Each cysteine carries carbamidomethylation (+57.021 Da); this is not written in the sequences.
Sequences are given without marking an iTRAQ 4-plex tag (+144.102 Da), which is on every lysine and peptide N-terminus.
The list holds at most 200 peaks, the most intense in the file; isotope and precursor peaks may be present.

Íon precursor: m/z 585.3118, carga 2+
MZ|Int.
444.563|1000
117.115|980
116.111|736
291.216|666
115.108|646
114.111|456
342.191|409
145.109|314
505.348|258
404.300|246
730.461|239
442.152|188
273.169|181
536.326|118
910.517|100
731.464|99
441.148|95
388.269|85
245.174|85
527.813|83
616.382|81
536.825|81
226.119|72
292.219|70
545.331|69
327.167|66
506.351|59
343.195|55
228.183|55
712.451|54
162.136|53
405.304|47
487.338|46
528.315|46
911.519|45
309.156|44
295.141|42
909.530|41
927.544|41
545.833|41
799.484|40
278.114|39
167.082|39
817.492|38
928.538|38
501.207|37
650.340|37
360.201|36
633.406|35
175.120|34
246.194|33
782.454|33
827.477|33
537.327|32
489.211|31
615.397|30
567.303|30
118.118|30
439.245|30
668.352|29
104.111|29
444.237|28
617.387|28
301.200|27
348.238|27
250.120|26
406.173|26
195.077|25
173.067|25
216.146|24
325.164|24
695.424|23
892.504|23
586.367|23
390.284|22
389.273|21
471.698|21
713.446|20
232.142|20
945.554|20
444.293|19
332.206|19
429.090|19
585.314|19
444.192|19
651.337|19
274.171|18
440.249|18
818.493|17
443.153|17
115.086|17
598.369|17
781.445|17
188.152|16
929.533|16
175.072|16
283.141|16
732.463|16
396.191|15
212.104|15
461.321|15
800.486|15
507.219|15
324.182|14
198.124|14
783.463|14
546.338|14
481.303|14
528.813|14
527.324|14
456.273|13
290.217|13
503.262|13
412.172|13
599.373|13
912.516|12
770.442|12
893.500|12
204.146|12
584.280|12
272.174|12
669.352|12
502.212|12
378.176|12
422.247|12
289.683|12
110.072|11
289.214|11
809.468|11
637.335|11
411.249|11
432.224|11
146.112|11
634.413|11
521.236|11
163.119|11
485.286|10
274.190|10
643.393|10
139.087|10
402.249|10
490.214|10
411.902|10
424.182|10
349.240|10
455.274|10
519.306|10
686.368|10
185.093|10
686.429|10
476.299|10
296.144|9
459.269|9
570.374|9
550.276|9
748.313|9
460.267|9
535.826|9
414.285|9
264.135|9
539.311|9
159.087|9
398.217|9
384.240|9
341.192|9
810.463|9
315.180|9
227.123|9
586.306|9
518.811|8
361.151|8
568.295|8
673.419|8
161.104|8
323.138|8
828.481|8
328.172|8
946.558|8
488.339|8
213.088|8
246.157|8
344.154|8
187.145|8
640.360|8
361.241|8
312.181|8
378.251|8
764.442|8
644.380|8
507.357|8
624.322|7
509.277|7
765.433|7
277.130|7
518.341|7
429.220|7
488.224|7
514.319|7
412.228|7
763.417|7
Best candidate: QS[+79.9663]PQTLK 99%
Formula: C42[13C]6H85N12[15N]2O17P; Precursor mass error: -0.5 ppm; Matched intensity: 62%; Protein's organism: Homo sapiens; Stretches of unproven order: none
Matched peaks:
- tag reporter, 114.111
- tag reporter, 115.108
- tag reporter, 116.111
- tag reporter, 117.115
- tag reporter M+1, 118.118
- whole tag, 145.109
- whole tag M+1, 146.112
- PQ-CO internal, 198.124
- PQ internal, 226.119
- PQ internal M+1, 227.123
- a1, 245.174
- b1, 273.169
- b1 M+1, 274.171
- y1-NH3, 274.190
- y1, 291.216
- y1 M+1, 292.219
- PQT-H2O internal, 309.156
- PQT internal, 327.167
- PQT internal M+1, 328.172
- b2-H3PO4, 342.191
- b2-H3PO4 M+1, 343.195
- y2, 404.300
- y2 M+1, 405.304
- a2, 412.172
- b3-H3PO4, 439.245
- PQTL internal, 440.249
- y3-H2O, 487.338
- y3-H2O M+1, 488.339
- y3, 505.348
- y3 M+1, 506.351
- y3 M+2, 507.357
- parent-H3PO4²⁺, 536.326
- parent-H3PO4²⁺ M+1, 536.825
- parent-H3PO4²⁺ M+2, 537.327
- b4-H3PO4, 567.303
- parent²⁺, 585.314
- y4-H2O, 615.397
- y4-NH3, 616.382
- y4-NH3 M+1, 617.387
- y4, 633.406
- y4 M+1, 634.413
- b5-H3PO4, 668.352
- b5-H3PO4 M+1, 669.352
- y5-H2O, 712.451
- y5, 730.461
- y5 M+1, 731.464
- y5 M+2, 732.463
- b5-H2O, 748.313
- y6-H3PO4, 799.484
- y6-H3PO4 M+1, 800.486

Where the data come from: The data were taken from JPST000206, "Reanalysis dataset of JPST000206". Biological source: Homo sapiens. Experimental condition: strain: HCT116; material: cells; extract: IMAC phosphopeptide enrichment; itraq mix: metastatic clone (116, 117) and non-metastatic parent clone (114, 115). Cleaved with trypsin. Instrument: LTQ Orbitrap Velos.